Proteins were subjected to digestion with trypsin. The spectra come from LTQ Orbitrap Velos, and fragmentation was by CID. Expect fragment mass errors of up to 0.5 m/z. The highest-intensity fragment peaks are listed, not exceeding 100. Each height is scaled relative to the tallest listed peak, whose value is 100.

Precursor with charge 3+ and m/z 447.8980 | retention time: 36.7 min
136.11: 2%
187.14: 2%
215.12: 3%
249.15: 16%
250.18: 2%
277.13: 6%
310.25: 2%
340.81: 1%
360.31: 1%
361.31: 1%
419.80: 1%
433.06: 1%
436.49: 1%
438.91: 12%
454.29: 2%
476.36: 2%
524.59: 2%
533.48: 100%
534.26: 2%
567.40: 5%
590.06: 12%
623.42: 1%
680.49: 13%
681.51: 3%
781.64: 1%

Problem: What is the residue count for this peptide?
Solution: 11 residues in total.

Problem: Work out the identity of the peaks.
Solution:
623.42  y5
533.48  y9^2
590.06  y10^2
277.13  b2
249.15  a2

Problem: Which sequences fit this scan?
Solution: {"YIGRNDFDLTK": "high"}

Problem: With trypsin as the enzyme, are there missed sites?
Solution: 1, located after R4.

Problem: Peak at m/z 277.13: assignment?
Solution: The m/z 277.13 peak is b2, meaning the first 2 residues (YI), charge 1+.

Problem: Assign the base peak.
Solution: Identity of m/z 533.48: y9^2 - the last 9 residues (GRNDFDLTK), charge 2+.